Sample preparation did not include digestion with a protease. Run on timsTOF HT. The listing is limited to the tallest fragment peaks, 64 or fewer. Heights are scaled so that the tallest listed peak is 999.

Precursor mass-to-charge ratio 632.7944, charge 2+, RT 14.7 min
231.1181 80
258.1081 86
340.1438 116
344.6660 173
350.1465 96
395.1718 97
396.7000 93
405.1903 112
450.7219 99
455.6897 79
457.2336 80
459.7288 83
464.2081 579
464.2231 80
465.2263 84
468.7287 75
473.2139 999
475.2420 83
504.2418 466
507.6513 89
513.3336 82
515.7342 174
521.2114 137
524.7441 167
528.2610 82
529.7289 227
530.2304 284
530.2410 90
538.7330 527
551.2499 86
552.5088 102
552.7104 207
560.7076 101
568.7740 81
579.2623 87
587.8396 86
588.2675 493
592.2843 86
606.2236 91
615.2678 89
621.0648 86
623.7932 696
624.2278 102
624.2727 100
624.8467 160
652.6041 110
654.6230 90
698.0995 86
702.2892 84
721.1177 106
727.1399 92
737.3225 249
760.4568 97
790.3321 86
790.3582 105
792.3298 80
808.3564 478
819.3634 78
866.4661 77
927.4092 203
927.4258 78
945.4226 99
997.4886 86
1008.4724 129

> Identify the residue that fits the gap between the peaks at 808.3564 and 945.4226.
A gap of 137.0662 fits histidine (H), residue mass 137.0589.

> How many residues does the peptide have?
It contains 11 residues.

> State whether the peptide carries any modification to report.
No modification to report.

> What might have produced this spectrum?
EQHDNIAHMVA (secure)

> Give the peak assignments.
528.2610 (y5), 504.2418 (y9++), 258.1081 (b2), 395.1718 (b3), 737.3225 (b6), 808.3564 (b7), 945.4226 (b8), 473.2139 (b8++), 538.7330 (b9++), 588.2675 (b10++), 606.2236 (b5-H2O), 790.3582 (b7-H2O), 927.4092 (b8-H2O), 464.2081 (b8-H2O++), 529.7289 (b9-H2O++), 579.2623 (b10-H2O++), 623.7932 (p-H2O++), 624.2727 (p-NH3++), 231.1181 (internal MV), 340.1438 (internal AHM), 530.2304 (b9-H2O++ isotope)

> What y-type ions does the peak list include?
y5 and y9.